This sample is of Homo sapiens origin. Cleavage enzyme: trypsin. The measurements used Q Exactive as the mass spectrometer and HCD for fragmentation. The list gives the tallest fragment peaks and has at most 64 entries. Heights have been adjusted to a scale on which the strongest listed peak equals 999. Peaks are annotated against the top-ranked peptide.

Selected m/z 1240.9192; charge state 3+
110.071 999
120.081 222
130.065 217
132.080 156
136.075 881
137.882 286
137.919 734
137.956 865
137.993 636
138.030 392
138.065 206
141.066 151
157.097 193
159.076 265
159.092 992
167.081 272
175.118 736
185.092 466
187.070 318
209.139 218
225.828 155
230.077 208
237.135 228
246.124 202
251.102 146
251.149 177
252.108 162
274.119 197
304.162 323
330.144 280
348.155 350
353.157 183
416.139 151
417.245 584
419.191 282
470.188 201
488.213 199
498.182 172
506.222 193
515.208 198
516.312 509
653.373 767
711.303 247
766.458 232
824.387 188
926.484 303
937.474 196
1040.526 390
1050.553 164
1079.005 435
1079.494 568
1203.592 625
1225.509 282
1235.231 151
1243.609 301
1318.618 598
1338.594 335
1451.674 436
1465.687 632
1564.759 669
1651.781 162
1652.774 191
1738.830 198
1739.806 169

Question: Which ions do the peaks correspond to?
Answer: 110.071 -> imm. H; 120.081 -> imm. F; 136.075 -> imm. Y; 157.097 -> int PS-CO; 159.076 -> a2; 159.092 -> imm. W; 167.081 -> int PS-H2O; 175.118 -> y1; 185.092 -> int PS; 187.070 -> b2; 209.139 -> int HV-CO; 230.077 -> int DN; 237.135 -> int HV; 246.124 -> int SW-CO; 251.102 -> int SY; 251.149 -> int HI; 252.108 -> int NH; 274.119 -> int SW; 304.162 -> y2; 330.144 -> int PSY-H2O; 348.155 -> int PSY; 353.157 -> int TNH; 416.139 -> b4; 417.245 -> y3; 419.191 -> int PSYA; 498.182 -> b5-NH3; 506.222 -> int PSYAS; 515.208 -> b5; 516.312 -> y4; 653.373 -> y5; 766.458 -> y6; 926.484 -> y7; 1040.526 -> y8; 1079.005 -> y17^2+; 1203.592 -> y9; 1225.509 -> b11; 1235.231 -> p-NH3^3+; 1318.618 -> y10; 1338.594 -> b12; 1451.674 -> b13; 1465.687 -> y11; 1564.759 -> b14; 1651.781 -> y12; 1652.774 -> b28^2+

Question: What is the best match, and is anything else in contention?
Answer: GEDNVTEQTNHIIIPSYASWFDYNC(cam)IHVIER
Probability correct: 99%

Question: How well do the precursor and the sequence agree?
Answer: The calculated m/z equals 1240.9178; accordingly, the error equals +1.2 ppm.

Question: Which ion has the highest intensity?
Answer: The peak at m/z 110.071 is imm. H: the immonium ion of histidine.

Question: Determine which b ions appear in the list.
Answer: b2, b4, b5, b11, b12, b13, b14 and b28.

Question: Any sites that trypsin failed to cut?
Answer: Zero missed sites.